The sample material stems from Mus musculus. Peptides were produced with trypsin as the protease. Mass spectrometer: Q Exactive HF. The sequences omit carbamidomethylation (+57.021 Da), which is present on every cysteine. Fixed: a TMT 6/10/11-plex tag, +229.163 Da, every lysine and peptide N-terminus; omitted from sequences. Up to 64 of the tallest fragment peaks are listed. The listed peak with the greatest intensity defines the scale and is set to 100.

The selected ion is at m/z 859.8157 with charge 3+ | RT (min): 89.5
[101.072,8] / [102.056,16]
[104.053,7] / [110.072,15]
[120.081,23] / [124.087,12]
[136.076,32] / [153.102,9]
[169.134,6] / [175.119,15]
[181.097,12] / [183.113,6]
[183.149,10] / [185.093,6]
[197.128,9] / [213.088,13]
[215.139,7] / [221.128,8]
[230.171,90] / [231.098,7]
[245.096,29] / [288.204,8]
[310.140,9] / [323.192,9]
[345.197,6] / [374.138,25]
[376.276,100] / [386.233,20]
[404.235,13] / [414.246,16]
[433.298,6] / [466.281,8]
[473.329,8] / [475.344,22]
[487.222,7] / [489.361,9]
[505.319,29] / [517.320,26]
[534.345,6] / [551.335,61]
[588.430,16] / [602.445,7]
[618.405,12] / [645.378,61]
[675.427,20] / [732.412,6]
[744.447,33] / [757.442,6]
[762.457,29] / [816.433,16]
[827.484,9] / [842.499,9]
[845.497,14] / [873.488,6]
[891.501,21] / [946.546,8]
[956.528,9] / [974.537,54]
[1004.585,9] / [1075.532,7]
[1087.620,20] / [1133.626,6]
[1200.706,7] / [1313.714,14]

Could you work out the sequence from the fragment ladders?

The precursor is at m/z 859.8157, its charge is 3+, and its neutral mass is 2576.425 Da.

y ions in order from the C-terminus, measured from water plus a proton (19.018):
y1 376.276: +357.258 = K(+229.16)
y2 505.319: +129.043 = E
y3 618.405: +113.086 = L/I
y4 675.427: +57.022 = G
y5 762.457: +87.030 = S
y6 891.501: +129.044 = E
y7 1004.585: +113.084 = L/I
y8 1133.626: +129.041 = E
Interval from the last y ion to the full peptide (MH+): 1443.81 = a gap, not read here

b ions, from the N-terminus, starting at a proton (1.007):
b2 404.235: +403.228 = a mass that would fit S + S, after taking off the terminal +229.16
b3 517.320: +113.085 = L/I
b4 645.378: +128.058 = Q
b5 744.447: +99.069 = V
b6 845.497: +101.050 = T
b7 974.537: +129.040 = E
b8 1087.620: +113.083 = L/I
b9 1200.706: +113.086 = L/I

b 1200.706 plus y 1133.626 differs from the neutral mass plus two protons by 244.11 = a gap that may be F + P, or L/I + M, or M(+15.99) + P (this step gives no order)

Partial sequence: [403.228]LQVTELL[244.11]ELESGLEK. Each L may be isoleucine.

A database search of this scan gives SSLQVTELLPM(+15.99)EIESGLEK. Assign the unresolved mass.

403.228 = (+229.16)-SS (calculated 403.227)
244.11 = PM(+15.99) (calculated 244.088)
The peptide's calculated mass is 2576.402 Da.

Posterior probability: 99%
Peak annotations: {"Imm-Q": 101.072, "Imm-E": 102.056, "Imm-M": 104.053, "int(TE-H2O)": 213.088, "tag ion": 230.171, "int(TE)": 231.098, "int(PM(+15.99))": 245.096, "int(PM(+15.99)E)": 374.138, "y1": 376.276, "b2": 404.235, "int(LPM(+15.99)E)": 487.222, "y2": 505.319, "b3": 517.320, "y3": 618.405, "b4": 645.378, "y4": 675.427, "b5": 744.447, "y5": 762.457, "b6-H2O": 827.484, "b6": 845.497, "y6-H2O": 873.488, "y6": 891.501, "a7": 946.546, "b7-H2O": 956.528, "b7": 974.537, "y7": 1004.585, "b8": 1087.620, "y8": 1133.626, "b9": 1200.706, "y10-CH4SO": 1313.714}